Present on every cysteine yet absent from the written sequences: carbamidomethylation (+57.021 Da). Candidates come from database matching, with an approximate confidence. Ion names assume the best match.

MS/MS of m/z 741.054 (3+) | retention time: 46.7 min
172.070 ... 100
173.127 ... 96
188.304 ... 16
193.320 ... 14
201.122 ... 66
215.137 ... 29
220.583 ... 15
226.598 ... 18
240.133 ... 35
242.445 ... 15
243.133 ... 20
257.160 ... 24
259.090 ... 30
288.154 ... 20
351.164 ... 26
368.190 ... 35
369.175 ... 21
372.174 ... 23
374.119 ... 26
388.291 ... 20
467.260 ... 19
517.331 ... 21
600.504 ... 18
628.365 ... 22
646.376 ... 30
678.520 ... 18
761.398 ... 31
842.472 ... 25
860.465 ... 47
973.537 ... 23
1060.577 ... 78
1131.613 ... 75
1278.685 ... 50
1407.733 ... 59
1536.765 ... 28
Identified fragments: b2 172.070, int. TV-CO 173.127, int. TV 201.122, int. IT 215.137, int. IE 243.133, a3 257.160, int. EE 259.090, int. TVS 288.154, b4-H2O 368.190, b4-NH3 369.175, int. IEE 372.174, int. DEE 374.119, y3 388.291, b5-H2O 467.260, y4 517.331, y5-H2O 628.365, y5 646.376, y6 761.398, y7 860.465, y8 973.537, y9 1060.577, y10 1131.613, y11 1278.685, y12 1407.733, y13 1536.765
Potential peptides:
1. GNITVSIEEFASIVDEEIKK, secure, 99%
PTMs: none | Molecular formula: C98H161N23O35 | Theoretical neutral mass: 2220.1525 Da | Matched intensity: 83% | Backbone bonds with an ion: 12 of 19 | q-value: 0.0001 | Protein match: Threonine--tRNA ligase (thrS, A5FP01) | Measured neutral mass: 2220.140 Da

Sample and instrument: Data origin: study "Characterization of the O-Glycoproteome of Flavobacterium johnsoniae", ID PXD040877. In terms of species, the sample is from Flavobacterium johnsoniae UW101. The sample: strain: UW101; material: soluble fraction; extract: SDS-PAGE gel bands, trypsin digest. The proteins had been digested by trypsin. The instrument in this experiment was Orbitrap Fusion Lumos.